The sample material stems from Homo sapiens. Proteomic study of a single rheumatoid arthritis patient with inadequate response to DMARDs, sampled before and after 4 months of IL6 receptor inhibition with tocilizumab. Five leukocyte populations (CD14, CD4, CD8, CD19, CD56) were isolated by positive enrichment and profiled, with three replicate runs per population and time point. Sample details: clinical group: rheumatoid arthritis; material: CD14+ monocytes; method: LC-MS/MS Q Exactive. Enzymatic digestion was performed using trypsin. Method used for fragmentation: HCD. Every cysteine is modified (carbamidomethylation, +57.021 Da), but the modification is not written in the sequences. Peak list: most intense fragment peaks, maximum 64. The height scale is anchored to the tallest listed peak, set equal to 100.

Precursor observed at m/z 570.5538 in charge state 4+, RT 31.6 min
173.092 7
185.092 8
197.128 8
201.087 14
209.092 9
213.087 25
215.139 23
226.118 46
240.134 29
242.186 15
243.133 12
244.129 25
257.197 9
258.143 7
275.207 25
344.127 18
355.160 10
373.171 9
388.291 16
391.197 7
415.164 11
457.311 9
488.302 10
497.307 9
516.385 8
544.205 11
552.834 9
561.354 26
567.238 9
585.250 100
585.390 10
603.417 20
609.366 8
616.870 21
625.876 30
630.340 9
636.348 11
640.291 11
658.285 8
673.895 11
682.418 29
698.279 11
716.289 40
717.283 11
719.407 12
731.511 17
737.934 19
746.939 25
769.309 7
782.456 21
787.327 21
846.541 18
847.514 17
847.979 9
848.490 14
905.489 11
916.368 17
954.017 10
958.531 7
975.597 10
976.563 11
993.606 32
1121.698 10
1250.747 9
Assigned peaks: 173.092 int. AE-CO | 185.092 int. PD-CO | 201.087 int. AE | 213.087 int. PD | 215.139 int. EI-CO | 240.134 int. EK-H2O | 242.186 int. KL | 243.133 int. EI | 244.129 int. DK | 257.197 y2-H2O | 258.143 int. EK | 275.207 y2 | 344.127 int. PDM | 355.160 b3-H2O | 373.171 b3 | 388.291 y3 | 391.197 int. KFD | 415.164 int. PDMA | 457.311 int. KSKL | 488.302 y8-H2O^2+ | 497.307 y8^2+ | 516.385 y4 | 544.205 int. PDMAE | 561.354 y9^2+ | 567.238 b5-H2O | 585.250 b5 | 603.417 y5 | 616.870 y10-H2O^2+ | 625.876 y10^2+ | 636.348 y16^3+ | 682.418 y11^2+ | 698.279 b6-H2O | 716.289 b6 | 731.511 y6 | 737.934 y12-H2O^2+ | 746.939 y12^2+ | 782.456 y13^2+ | 787.327 b7 | 846.541 y7 | 847.979 y14^2+ | 905.489 y15^2+ | 916.368 b8 | 954.017 y16^2+ | 975.597 y8-H2O | 993.606 y8 | 1121.698 y9 | 1250.747 y10
Interpretation: [+42.0106]-SDKPDMAEIEKFDKSKLKK
Estimated confidence: 0.99
PTMs: acetylation on the N-terminus; Chemical formula: C100H167N25O33S; Theoretical neutral mass: 2278.1879 Da; Intensity explained: 80%; Bond coverage: 15 of 18; Protein match: Thymosin beta-4 (TMSB4X, P62328); Location: 2-20; Measured neutral mass: 2278.186 Da; Stretches of unproven order: S1-K3